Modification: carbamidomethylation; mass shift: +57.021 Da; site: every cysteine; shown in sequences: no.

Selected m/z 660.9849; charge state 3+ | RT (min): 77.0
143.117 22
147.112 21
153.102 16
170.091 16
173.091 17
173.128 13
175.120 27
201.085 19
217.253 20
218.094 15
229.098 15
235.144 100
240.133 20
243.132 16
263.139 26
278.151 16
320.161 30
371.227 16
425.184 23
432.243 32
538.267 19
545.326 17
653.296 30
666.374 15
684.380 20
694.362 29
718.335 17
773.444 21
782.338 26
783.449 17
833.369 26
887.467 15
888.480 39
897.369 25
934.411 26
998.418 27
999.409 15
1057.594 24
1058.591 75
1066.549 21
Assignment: EKLIEAVAETDEDLM(ox)MK 80%; EKLIEAVAETDEDLMM(ox)K 5%
The site of the modification is ambiguous.
From protein: Elongation factor G (fusA, Q8DVV4)
Location: 212-228
Observed mass: 1979.933 Da
Assignments (best match): y5 at 653.296 | y8 at 998.418 | y8-64 at 934.411 | y7-64 at 833.369 | y6 at 782.338 | y7 at 897.369 | y3 at 425.184 | y1 at 147.112 | b6 at 684.380 | b2-18 at 240.133 | y4 at 538.267 | y6-64 at 718.335 | b7 at 783.449 | y2 at 278.151 | b3 at 371.227 | b6-18 at 666.374
Probably mixed in: YVGLDGAVIGIDK [z=2] - b2 at 263.139 | b3 at 320.161 | y4 at 432.243 | y5 at 545.326 | b9 at 888.480

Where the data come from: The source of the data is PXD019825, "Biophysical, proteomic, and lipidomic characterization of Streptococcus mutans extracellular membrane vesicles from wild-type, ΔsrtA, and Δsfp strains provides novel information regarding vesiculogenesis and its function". This one is from Streptococcus mutans serotype C. Recorded for this sample: material: cytoplasmic membrane; medium: Terleckyj defined medium; genotype: wild type. Digestion protease: trypsin. Instrument of acquisition: Q Exactive HF.